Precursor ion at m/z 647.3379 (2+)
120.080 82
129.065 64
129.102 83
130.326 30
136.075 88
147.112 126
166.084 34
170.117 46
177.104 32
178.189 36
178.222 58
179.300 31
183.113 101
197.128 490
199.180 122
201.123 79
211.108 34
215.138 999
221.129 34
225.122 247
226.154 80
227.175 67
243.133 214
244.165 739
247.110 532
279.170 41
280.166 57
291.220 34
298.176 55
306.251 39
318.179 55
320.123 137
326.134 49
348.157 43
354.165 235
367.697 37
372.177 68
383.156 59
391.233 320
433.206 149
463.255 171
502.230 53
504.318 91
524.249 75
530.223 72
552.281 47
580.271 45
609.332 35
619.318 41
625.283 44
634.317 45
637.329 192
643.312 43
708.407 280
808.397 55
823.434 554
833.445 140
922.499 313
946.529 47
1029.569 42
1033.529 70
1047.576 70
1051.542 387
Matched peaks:
y1	147.112
y2	244.165
y3	391.233
y4	504.318
y6	708.407
y7	823.434
y8	922.499
y9	1051.542
b2	243.133
b3	372.177
y1-H2O	129.102
y2-H2O	226.154
y9-H2O	1033.529
b2-H2O	225.122
b3-H2O	354.165
b6-H2O	625.283
a2	215.138
int. GFL	318.179
int. DGF	320.123
int. DGFL	433.206
imm F	120.080
Assignment: EIEVDGFLFPK
Assignment confidence: almost certain, 99%
Mods: none
Molecular formula: C62H92N12O18
Monoisotopic mass: 1292.6653 Da
Error: -3.1 ppm
Matched intensity: 60%
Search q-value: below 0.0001
Protein: Sterol 26-hydroxylase, mitochondrial (CYP27A1, Q02318)
Species: Homo sapiens
Neutral mass: 1292.661 Da

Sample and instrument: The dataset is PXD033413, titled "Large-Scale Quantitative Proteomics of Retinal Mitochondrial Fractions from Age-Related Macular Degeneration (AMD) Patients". The sample analysed here came from Homo sapiens. The sample: material: retinal pigment epithelium, organelle-enriched fraction; clinical group: early AMD (Minnesota Grading System stage 2). Digestion was done with trypsin. The spectra were recorded on Orbitrap Fusion Lumos.